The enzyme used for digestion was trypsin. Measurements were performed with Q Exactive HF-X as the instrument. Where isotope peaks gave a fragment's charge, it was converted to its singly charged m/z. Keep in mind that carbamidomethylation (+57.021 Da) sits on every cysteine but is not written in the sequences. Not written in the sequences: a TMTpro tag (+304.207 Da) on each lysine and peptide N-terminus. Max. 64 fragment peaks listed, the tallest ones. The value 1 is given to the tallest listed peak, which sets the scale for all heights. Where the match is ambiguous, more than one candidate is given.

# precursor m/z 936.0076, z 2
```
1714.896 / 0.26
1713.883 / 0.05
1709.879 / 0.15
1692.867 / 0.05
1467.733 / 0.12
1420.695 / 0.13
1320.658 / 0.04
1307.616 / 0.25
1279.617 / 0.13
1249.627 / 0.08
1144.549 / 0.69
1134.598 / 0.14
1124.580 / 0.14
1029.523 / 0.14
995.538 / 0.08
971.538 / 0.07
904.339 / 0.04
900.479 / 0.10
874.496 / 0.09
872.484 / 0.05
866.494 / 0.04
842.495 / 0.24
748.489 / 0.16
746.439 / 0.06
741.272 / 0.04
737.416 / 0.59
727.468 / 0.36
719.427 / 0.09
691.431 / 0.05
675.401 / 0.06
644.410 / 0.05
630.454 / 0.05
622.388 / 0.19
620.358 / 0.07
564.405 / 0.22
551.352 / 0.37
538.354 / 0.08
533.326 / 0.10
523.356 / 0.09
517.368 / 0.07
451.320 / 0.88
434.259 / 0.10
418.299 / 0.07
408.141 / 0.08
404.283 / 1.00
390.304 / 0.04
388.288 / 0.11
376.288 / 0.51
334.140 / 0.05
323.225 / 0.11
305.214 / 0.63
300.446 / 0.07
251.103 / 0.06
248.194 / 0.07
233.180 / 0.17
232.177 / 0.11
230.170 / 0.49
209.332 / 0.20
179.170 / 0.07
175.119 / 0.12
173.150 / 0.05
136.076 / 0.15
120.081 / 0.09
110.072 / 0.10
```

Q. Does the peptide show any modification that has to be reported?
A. None.

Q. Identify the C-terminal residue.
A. That is lysine (K).

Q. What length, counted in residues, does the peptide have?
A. It contains 10 residues.

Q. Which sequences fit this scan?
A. VFADYEDYIK (0.99)

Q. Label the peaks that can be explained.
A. 404.283 [b(1)], 451.320 [y(1)], 1144.549 [b(7)], 305.214 [cleaved tag], 737.416 [b(4)], 376.288 [a(1)], 551.352 [b(2)], 727.468 [y(3)], 1307.616 [b(8)], 842.495 [y(4)], 564.405 [y(2)], 622.388 [b(3)], 136.076 [Imm-Y], 1029.523 [b(6)], 1134.598 [y(6)], 1420.695 [b(9)], 1279.617 [a(8)], 1467.733 [y(9)], 900.479 [b(5)], 523.356 [a(2)], 120.081 [Imm-F], 408.141 [internal DYE], 1249.627 [y(7)], 971.538 [y(5)], 334.140 [internal FAD], 872.484 [a(5)], 1320.658 [y(8)]

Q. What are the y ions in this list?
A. y1, y2, y3, y4, y5, y6, y7, y8 and y9.

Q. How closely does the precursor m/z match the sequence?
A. The m/z calculates to 936.0078, so the error is -0.2 ppm.

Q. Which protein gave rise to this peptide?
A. Glycogen phosphorylase, muscle form (PYGM, P11217), residues 774 to 783.

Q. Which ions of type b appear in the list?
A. b1, b2, b3, b4, b5, b6, b7, b8 and b9.